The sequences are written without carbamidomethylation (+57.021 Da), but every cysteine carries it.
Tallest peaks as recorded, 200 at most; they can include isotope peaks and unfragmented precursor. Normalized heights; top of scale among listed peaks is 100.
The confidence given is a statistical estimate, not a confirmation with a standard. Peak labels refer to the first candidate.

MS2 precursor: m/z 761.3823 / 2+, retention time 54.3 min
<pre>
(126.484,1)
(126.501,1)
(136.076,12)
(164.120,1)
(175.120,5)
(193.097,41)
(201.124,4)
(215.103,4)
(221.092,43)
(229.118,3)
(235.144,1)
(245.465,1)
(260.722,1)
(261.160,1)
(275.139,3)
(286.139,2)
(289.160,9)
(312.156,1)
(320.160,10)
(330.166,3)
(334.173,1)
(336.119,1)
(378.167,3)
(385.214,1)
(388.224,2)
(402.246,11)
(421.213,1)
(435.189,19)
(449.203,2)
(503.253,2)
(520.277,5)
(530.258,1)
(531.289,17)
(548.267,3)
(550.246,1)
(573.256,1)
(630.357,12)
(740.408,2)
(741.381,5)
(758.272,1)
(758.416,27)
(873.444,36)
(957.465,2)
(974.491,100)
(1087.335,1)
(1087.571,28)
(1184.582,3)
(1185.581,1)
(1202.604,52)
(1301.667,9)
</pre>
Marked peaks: 175.120 y1 | 289.160 y2 | 402.246 y3 | 531.289 y4 | 630.357 y5 | 758.416 y6 | 873.444 y7 | 974.491 y8 | 1087.571 y9 | 1202.604 y10 | 1301.667 y11 | 221.092 b2 | 320.160 b3 | 435.189 b4 | 548.267 b5 | 385.214 y3-NH3 | 740.408 y6-H2O | 741.381 y6-NH3 | 957.465 y8-NH3 | 1184.582 y10-H2O | 530.258 b5-H2O | 193.097 a2 | 520.277 a5 | 201.124 internal DI-CO | 215.103 internal VD | 229.118 internal DI | 312.156 internal DIT-H2O | 330.166 internal DIT | 378.167 internal YVD | 136.076 Imm-Y | 1185.581 y10-H2O iso1
Top candidate: GYVDITDQVELNR (prob. 0.99)
Modified residues: none; Monoisotopic mass: 1520.7471 Da; Error: +1.9 ppm; Matched intensity: 95%; Cleavages seen: 11 of 12; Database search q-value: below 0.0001; From protein: PITH domain-containing protein (SMACR_05952, A0A8S8ZSY9); Residues: 192-204; Organism: Sordaria macrospora; Neutral mass: 1520.750 Da; Order taken from the database: G1-Y2

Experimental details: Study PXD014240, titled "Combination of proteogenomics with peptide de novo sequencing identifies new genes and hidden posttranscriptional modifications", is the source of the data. The origin of the sample is Sordaria macrospora. Experimental condition: strain: R19027 (wild type); genotype: wild type; genome: PRJNA391581; material: mycelium; time: 7 days; medium: BMM liquid medium; method: trypsin digestion, pH 8. The protease used was trypsin.